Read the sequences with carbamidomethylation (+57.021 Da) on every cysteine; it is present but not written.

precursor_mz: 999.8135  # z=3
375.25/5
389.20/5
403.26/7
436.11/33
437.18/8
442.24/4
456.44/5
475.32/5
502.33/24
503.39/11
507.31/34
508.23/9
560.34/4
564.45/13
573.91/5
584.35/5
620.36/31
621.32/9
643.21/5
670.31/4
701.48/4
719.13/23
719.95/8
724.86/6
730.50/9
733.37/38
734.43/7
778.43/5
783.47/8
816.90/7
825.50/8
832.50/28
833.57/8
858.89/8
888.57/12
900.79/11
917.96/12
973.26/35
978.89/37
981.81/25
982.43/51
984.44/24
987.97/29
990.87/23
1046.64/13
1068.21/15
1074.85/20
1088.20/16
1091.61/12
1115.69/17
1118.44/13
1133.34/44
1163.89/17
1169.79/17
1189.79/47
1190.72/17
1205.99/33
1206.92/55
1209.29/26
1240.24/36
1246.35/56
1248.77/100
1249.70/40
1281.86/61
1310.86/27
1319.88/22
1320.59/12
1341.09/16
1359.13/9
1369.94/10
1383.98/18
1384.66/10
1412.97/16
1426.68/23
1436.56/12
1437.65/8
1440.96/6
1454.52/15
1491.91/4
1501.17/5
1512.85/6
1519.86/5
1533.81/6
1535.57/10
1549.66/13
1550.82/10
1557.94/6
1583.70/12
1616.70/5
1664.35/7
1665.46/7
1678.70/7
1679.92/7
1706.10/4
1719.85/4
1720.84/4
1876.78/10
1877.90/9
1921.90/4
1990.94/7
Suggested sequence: IAAFVPN(+0.98)DGCLNYIEENDEVLIAGFGR (75%) / IAAFVPNDGCLN(+0.98)YIEENDEVLIAGFGR (15%)
The site of the modification is ambiguous.
Interpreted peaks for the leading candidate: 375.25 = a4 | 403.26 = b4 | 436.11 = y4 | 437.18 = y4 isotope | 502.33 = b5 | 503.39 = b5 isotope | 507.31 = y5 | 508.23 = y5 isotope | 620.36 = y6 | 621.32 = y6 isotope | 719.13 = b13^2 | 724.86 = y13^2 | 733.37 = y7 | 734.43 = y7 isotope | 832.50 = y8 | 833.57 = y8 isotope | 1133.34 = b20^2 | 1189.79 = b21^2 | 1246.35 = b22^2 | 1248.77 = y22^2 | 1281.86 = b23^2 | 1383.98 = b25^2 | 1436.56 = b13 | 1437.65 = b13 isotope | 1549.66 = b14 | 1550.82 = b14 isotope | 1678.70 = b15 | 1921.90 = b17

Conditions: Taxon: Arabidopsis thaliana. The proteins underwent trypsin digestion. Note that the instrument was LTQ Orbitrap Velos. Low-resolution MS/MS; allow 0.5 m/z on fragment masses.